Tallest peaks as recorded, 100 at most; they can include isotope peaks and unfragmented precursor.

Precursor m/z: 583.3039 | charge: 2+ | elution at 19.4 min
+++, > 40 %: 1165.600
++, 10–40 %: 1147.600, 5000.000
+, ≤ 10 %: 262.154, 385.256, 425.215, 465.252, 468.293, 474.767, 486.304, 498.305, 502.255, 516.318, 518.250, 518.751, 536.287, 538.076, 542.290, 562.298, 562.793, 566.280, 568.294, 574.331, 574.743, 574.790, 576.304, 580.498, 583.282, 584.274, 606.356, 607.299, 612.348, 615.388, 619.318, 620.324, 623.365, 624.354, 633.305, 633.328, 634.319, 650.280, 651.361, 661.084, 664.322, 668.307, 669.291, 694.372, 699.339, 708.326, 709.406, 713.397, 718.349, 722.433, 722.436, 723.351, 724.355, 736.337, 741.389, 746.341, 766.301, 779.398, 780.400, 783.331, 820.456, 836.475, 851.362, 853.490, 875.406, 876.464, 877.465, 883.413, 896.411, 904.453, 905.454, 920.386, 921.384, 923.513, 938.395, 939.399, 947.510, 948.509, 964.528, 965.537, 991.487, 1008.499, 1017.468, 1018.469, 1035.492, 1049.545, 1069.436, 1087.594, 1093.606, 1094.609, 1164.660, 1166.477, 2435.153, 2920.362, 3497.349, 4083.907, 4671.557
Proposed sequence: IRLDNEYSR, probability 90%
Chemical formula: C49H80N16O17
Intensity explained: 51%
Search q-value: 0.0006
Matched peaks: 262.154: y2+; 425.215: y3+; 498.305: b4+; 518.250: y8-NH3++; 518.751: y8-NH3++ M+1; 574.790: parent-NH3++; 612.348: b5+; 668.307: y5+; 713.397: a6+; 741.389: b6+; 766.301: y6-NH3+; 783.331: y6+; 876.464: a7+; 877.465: a7+ M+1; 896.411: y7+; 904.453: b7+; 905.454: b7+ M+1; 991.487: b8+; 1035.492: y8-NH3+; 1165.600: parent+
Probable co-eluting peptide: SLQNVHTPIR/2 at m/z 582.83, with 385.256: y3+; 486.304: y4+; 542.290: b5+; 623.365: y5+; 722.433: y6+; 780.400: b7+; 836.475: y7+

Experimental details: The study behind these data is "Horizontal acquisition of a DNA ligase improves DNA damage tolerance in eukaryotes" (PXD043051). Sample: Adineta vaga. The sample: material: whole animal soluble protein extract. Digested with trypsin. What were the spectra measured on? timsTOF Pro.